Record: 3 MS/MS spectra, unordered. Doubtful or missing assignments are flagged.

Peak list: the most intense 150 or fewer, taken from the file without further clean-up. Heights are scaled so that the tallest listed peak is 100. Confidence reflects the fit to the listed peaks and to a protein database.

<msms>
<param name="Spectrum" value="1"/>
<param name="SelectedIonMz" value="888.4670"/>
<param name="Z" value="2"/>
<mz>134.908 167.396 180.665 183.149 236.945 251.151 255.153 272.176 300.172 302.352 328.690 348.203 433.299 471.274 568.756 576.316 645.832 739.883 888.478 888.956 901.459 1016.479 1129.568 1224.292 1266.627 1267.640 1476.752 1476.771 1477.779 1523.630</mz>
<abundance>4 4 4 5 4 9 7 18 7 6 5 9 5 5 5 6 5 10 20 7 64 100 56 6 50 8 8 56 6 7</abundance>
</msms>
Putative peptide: WLPLHLN[Deamidated]GLAEC[Carbamidomethyl]PVR
Match confidence: 0.90
Close rivals: nothing close
Modified residues: deamidation on N7 and carbamidomethylation on C12
Calculated mass: 1774.9189 Da
Annotated peaks: 901.459 (y8); 1016.479 (y9 +N[Deamidated]); 1129.568 (y10 +L); 1266.627 (y11 +H); 1476.771 (y13 +PL); 300.172 (b2 +WL); 272.176 (a2); 251.151 (internal-LH); 348.203 (internal-PLH); 576.316 (internal-PLHLN[Deamidated]); 1267.640 (y11 iso1); 1477.779 (y13 iso1)

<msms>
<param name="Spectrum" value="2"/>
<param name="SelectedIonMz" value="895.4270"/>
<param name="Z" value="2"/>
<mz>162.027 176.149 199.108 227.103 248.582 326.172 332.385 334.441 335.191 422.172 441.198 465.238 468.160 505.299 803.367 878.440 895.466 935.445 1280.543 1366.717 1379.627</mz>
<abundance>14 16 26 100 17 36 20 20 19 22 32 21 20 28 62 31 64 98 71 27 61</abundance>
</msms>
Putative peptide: ALPEVDTEGSNGN[Deamidated]GITSK
Match confidence: 0.60
Close rivals: ALPEVDTEGSN[Deamidated]GNGITSK (confidence 0.25)
The peaks do not settle the modification site.
Annotated peaks, taking the likeliest candidate: 335.191 (y3 +TSK); 505.299 (y5 +GI); 935.445 (y10); 1280.543 (y13 +DTE); 1379.627 (y14 +V); 803.367 (y16(2+) +PE); 199.108 (internal-PE-CO); 227.103 (internal-PE); 326.172 (internal-PEV); 441.198 (internal-PEVD)

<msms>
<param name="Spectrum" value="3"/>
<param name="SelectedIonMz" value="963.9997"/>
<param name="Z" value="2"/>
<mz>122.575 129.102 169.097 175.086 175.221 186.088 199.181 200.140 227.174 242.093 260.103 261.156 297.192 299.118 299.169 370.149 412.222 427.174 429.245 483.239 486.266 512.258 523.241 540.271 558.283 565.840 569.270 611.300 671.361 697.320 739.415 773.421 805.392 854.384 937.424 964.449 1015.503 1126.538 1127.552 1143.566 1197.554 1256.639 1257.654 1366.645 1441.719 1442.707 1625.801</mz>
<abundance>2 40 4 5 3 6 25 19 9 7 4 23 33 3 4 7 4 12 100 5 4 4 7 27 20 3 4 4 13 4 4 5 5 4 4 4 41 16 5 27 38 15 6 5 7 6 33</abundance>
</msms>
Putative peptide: LIGW[Oxidation]GQIQGGETIEPAKN
Match confidence: 0.75
Close rivals: nothing close
Annotated peaks: 261.156 (y2 +KN); 429.245 (y4 +PA); 558.283 (y5 +E); 1015.503 (y10); 1143.566 (y11 +Q); 1441.719 (y14 +GQI); 227.174 (b2 +LI); 486.266 (b4 +GW[Oxidation]); 671.361 (b6 +GQ); 1256.639 (b12); 412.222 (y4-NH3); 540.271 (y5-H2O); 1126.538 (y11-NH3); 1625.801 (y15-H2O); 199.181 (a2); 169.097 (internal-PA); 186.088 (internal-GQ); 200.140 (internal-AK); 260.103 (internal-GW[Oxidation]); 297.192 (internal-PAK); 299.169 (internal-GQI)

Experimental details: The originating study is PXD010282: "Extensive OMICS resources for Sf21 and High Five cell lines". Organisms in this study: Spodoptera frugiperda and Trichoplusia ni. The protease here was trypsin. These are deconvoluted peaks, so an ion of higher charge, the precursor included, can appear at its 1+ m/z.